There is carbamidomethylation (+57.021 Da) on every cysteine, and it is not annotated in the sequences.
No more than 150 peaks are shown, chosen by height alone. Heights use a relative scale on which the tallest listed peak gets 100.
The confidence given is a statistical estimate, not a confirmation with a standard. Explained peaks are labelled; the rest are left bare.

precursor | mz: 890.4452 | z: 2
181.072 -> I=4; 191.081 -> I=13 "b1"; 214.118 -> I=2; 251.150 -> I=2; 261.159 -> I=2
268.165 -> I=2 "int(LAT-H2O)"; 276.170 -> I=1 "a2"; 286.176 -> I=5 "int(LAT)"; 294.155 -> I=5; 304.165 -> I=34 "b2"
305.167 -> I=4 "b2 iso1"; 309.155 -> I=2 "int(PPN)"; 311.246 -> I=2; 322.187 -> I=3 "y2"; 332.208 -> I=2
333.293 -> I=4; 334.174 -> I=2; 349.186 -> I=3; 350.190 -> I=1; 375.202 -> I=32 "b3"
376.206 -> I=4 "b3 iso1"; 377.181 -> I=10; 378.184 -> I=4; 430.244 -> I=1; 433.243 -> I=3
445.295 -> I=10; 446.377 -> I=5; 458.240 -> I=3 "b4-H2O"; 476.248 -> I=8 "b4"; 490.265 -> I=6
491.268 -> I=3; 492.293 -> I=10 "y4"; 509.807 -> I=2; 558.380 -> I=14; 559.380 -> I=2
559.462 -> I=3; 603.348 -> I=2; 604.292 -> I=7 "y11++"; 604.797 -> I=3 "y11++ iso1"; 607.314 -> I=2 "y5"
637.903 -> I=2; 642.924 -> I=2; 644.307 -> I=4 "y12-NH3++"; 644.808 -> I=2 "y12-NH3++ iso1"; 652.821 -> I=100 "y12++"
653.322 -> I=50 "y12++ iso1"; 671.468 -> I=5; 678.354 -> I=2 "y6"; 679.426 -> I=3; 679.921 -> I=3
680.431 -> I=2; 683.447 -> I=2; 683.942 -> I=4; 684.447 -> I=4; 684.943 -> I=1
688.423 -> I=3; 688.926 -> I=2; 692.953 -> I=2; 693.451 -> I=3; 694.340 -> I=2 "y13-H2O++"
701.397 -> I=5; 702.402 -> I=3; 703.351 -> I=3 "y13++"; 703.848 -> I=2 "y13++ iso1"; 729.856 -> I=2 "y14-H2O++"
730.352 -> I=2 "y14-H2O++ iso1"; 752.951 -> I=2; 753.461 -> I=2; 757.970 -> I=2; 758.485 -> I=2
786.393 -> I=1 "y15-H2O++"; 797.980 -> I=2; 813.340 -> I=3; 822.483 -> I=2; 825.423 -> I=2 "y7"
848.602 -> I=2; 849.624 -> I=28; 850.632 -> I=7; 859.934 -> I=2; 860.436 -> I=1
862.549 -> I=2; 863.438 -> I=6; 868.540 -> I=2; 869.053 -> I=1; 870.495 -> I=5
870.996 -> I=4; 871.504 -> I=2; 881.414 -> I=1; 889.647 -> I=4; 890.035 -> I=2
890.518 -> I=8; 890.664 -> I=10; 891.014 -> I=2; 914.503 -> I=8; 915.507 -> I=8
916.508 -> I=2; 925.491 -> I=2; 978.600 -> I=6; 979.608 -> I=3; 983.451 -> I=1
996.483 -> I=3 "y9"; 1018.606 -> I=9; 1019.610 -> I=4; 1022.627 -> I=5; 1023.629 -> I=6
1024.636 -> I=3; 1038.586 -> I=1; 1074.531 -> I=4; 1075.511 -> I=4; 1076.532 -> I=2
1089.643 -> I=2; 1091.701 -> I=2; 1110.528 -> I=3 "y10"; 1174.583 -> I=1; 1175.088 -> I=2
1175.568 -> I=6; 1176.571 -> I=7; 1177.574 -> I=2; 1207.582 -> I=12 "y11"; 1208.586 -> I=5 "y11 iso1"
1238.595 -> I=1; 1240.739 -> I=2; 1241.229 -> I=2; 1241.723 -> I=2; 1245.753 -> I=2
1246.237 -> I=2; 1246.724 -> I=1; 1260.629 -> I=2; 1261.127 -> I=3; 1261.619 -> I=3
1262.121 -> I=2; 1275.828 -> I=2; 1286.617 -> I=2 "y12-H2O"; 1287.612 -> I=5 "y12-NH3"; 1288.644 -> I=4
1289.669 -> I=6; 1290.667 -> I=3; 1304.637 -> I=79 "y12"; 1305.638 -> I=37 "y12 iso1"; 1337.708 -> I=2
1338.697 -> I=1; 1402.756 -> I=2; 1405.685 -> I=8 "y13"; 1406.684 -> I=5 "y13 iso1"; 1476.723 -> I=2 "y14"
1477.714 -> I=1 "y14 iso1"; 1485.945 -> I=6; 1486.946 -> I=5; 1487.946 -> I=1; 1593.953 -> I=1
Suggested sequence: [Carbamyl]-FLATPPNGNFADAVFR
Assignment confidence: firm
Modifications: carbamylation on the N-terminus | Elemental formula: C82H118N22O23 | Calculated mass: 1778.8740 Da | Explained intensity: 55% | Bonds covered: 12 of 15 | From protein: DnaJ homolog subfamily C member 13 (DNAJC13, O75165) | Position in protein: 361-376 | Species: Homo sapiens

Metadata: Sampled organism(s): Homo sapiens. Recorded for this sample: strain: BT-474; material: cultured breast cancer cells; extract: full proteome, hydrophilic strong anion exchange fractionation; fraction: 6. The protease used was trypsin. Fragmentation technique: HCD.